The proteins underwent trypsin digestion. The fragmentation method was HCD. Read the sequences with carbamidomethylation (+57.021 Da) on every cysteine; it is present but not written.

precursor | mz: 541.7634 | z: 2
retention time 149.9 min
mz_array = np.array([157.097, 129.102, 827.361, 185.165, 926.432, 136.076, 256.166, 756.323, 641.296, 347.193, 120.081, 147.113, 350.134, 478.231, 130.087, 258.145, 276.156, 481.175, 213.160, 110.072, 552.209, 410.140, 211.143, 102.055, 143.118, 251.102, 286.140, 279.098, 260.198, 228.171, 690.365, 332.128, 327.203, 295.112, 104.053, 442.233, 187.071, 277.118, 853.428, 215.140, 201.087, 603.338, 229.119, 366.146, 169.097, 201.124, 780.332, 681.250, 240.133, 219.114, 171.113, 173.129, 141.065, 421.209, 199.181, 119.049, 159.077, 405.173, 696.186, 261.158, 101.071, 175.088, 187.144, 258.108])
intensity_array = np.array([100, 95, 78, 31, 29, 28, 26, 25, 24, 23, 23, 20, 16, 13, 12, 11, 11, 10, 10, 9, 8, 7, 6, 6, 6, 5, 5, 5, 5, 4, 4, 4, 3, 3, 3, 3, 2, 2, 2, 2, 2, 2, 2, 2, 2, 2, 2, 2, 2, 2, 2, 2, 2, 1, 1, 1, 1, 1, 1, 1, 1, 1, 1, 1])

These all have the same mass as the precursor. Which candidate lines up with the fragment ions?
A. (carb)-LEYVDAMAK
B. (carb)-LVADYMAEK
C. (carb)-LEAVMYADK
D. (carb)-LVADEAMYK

B fits best. Compare the matched b and y ions: 4 for A, 12 for B, 4 for C and 9 for D.

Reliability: 99%
Matched peaks: y(1) 147.113 | y(2) 276.156 | y(3) 347.193 | y(4) 478.231 | y(5) 641.296 | y(6) 756.323 | y(7) 827.361 | y(8) 926.432 | b(1) 157.097 | b(2) 256.166 | b(3) 327.203 | b(4) 442.233 | y(1)-NH3 130.087 | y(2)-H2O 258.145 | a(1) 129.102 | a(2) 228.171 | internal VA-CO 143.118 | internal AD-CO 159.077 | internal VA 171.113 | internal AD 187.071 | internal AE 201.087 | internal DY-CO 251.102 | internal DY 279.098 | internal VAD 286.140 | internal YM 295.112 | internal MAE 332.128 | internal ADY 350.134 | internal YMA 366.146 | internal DYM 410.140 | internal ADYM 481.175 | Imm-E 102.055 | Imm-M 104.053 | Imm-Y 136.076